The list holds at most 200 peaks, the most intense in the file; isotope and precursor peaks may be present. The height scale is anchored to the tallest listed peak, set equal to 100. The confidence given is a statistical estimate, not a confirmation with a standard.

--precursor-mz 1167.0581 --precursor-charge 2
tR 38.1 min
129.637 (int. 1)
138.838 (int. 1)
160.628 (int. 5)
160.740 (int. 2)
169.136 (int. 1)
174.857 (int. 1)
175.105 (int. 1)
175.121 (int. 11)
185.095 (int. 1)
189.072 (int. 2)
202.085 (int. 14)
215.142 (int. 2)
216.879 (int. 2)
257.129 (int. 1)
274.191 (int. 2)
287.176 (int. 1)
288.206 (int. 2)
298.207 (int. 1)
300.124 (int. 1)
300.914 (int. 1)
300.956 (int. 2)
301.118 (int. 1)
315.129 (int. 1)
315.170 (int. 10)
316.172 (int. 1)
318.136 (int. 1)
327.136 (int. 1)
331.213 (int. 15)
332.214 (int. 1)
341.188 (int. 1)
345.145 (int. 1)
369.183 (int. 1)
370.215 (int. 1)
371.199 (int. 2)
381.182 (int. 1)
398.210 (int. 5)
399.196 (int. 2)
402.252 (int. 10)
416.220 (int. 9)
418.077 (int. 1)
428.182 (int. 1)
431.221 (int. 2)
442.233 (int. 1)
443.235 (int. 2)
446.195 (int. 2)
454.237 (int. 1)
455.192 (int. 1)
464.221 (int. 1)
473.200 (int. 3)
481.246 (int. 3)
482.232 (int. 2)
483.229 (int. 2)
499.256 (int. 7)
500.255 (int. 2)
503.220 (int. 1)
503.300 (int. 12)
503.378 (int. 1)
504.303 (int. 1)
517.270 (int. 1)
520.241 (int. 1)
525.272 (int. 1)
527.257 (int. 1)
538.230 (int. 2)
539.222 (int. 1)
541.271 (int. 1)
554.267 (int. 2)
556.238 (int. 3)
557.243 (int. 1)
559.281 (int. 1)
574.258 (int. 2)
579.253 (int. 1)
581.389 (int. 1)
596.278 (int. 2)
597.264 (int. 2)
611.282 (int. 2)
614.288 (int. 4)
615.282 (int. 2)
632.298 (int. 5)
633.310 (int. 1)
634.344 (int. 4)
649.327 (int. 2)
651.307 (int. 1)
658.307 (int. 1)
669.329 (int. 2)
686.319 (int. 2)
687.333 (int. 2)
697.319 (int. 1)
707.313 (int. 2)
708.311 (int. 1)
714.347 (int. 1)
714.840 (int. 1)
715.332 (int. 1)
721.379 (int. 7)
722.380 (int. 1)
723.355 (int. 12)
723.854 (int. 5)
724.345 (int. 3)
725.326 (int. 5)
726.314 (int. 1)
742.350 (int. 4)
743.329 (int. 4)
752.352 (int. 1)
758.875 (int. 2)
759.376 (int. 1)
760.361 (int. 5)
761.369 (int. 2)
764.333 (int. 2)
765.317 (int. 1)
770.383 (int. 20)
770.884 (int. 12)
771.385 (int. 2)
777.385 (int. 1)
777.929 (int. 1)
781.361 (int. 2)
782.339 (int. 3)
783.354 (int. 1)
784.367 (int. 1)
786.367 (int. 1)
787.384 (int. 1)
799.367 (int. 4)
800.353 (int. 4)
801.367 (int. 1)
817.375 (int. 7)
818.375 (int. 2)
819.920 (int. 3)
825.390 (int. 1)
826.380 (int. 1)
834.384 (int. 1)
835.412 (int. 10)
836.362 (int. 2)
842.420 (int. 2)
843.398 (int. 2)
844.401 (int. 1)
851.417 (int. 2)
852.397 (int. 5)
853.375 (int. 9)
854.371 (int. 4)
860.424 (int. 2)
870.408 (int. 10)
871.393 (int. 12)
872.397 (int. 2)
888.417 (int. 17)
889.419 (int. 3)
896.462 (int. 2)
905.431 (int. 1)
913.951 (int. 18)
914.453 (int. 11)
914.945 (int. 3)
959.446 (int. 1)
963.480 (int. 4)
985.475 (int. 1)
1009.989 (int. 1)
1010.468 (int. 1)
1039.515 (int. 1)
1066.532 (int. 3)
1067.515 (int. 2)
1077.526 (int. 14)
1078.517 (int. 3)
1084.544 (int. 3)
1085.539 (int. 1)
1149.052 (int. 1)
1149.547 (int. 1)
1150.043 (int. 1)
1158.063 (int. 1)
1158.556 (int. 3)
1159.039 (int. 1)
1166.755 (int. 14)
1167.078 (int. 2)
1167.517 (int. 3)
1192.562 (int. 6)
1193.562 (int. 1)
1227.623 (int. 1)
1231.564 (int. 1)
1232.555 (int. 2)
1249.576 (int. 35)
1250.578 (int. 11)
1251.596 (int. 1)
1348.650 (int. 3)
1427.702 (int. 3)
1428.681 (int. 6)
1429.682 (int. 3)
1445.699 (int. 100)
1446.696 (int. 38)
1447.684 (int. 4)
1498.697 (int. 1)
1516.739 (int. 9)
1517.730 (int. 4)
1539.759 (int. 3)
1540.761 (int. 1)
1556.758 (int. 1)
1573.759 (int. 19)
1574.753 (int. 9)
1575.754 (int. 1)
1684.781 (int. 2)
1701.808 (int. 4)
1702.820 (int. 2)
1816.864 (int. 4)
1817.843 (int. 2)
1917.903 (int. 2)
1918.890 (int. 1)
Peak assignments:
| m/z | ion |
|---|---|
| 1445.70 | y14 |
| 1446.70 | y14 isotope |
| 1249.58 | y12 |
| 1573.76 | y16 |
| 888.42 | b9 |
| 331.21 | y3 |
| 202.09 | b2 |
| 1077.53 | y10 |
| 503.30 | y5 |
| 723.36 | y14++ |
| 871.39 | b9-NH3 |
| 1250.58 | y12 isotope |
| 175.12 | y1 |
| 315.17 | b3 |
| 870.41 | b9-H2O |
| 835.41 | y8 |
| 402.25 | y4 |
| 416.22 | b4 |
| 1516.74 | y15 |
| 1574.75 | y16 isotope |
| 817.38 | b8 |
| 721.38 | y7 |
| 499.26 | b5-H2O |
| 1428.68 | y14-NH3 |
| 1192.56 | y11 |
| 398.21 | b4-H2O |
| 723.85 | y14++ isotope |
| 632.30 | b6 |
| 760.36 | b7 |
| 634.34 | y6 |
| 799.37 | b8-H2O |
| 1816.86 | y18 |
| 1701.81 | y17 |
| 963.48 | y9 |
| 800.35 | b8-NH3 |
| 1517.73 | y15 isotope |
| 743.33 | b7-NH3 |
| 614.29 | b6-H2O |
| 742.35 | b7-H2O |
| 1084.54 | b11 |
| 1427.70 | y14-H2O |
| 889.42 | b9 isotope |
| 1158.56 | parent-NH3++ |
| 1348.65 | y13 |
| 1429.68 | y14-NH3 isotope |
| 1066.53 | b11-H2O |
| 446.20 | int TTDQ |
| 274.19 | y2 |
| 872.40 | b9-NH3 isotope |
| 851.42 | y17++ |
| 860.42 | a9 |
| 761.37 | b7 isotope |
| 1917.90 | y19 |
| 818.38 | b8 isotope |
| 1684.78 | y17-NH3 |
| 399.20 | b4-NH3 |
| 431.22 | int LTTD |
| 483.23 | int PVGDN |
| 1232.56 | y12-NH3 |
| 758.88 | y15++ |
| 1067.52 | b11-NH3 |
| 1702.82 | y17 isotope |
| 611.28 | int PVGDNQ |
| 215.14 | int LT |
| 500.26 | b5-H2O isotope |
| 1193.56 | y11 isotope |
| 517.27 | b5 |
| 787.38 | y16++ |
| 345.15 | int TDQ |
| 504.30 | y5 isotope |
| 332.21 | y3 isotope |
| 301.12 | int DQG |
| 287.18 | a3 |
| 759.38 | y15++ isotope |
| 318.14 | int TTD |
| 257.13 | int QGA |
| 369.18 | int PVGD |
| 1158.06 | parent-H2O++ |
| 722.38 | y7 isotope |
| 714.35 | y14-H2O++ |
| 714.84 | y14-NH3++ |
| 327.14 | int TDQ-H2O |
| 1498.70 | b15 |
| 1575.75 | y16 2nd isotope |
| 1231.56 | y12-H2O |
| 316.17 | b3 isotope |
| 300.12 | int TTD-H2O |
| 985.48 | b10 |
| 959.45 | y19++ |
| 1085.54 | b11 isotope |
Candidate peptides:
1. SNLTTDQGAPVGDNQNSMTAGVR, probability 0.99
Modifications: none | Precursor mass error: +13.0 ppm | Matched intensity: 68% | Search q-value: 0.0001 | Observed mass: 2332.102 Da

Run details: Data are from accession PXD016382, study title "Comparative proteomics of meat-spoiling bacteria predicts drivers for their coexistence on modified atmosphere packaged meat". Recorded for this sample: material: bacterial cells; medium: meat simulation medium; time: exponential growth phase. Protein cleavage by trypsin. The mass spectrometer used was Q Exactive HF-X, with HCD as the fragmentation method.